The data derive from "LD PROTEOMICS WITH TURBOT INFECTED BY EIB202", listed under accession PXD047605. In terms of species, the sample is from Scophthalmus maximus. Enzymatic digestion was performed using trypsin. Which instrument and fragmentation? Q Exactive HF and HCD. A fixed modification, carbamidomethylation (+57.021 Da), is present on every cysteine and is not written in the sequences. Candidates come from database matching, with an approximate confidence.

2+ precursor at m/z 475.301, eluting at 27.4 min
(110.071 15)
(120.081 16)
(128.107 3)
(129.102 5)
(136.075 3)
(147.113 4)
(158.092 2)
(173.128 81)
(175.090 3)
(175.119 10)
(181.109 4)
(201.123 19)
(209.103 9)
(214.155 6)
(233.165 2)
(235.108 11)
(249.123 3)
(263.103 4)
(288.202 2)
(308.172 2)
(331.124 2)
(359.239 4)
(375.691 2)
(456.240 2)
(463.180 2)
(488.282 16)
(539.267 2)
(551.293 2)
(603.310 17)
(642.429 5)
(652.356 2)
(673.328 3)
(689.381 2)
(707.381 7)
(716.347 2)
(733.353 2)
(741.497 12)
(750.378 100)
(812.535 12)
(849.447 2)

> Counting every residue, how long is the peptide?
Length: 8 residues.

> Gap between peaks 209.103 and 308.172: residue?
A gap of 99.069 fits valine (V), residue mass 99.068.

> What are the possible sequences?
HAVLQLLR [very strong, 99%]

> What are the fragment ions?
110.071 imm. H
741.497 y6
812.535 y7
175.119 y1
209.103 b2
642.429 y5
181.109 a2
288.202 y2
308.172 b3
158.092 y1-17
Likely interfering peptide: TVFDEAIR (2+, m/z 475.75): b2 201.123, y3 359.239, y4 488.282, y5 603.310, y6 750.378, y7 849.447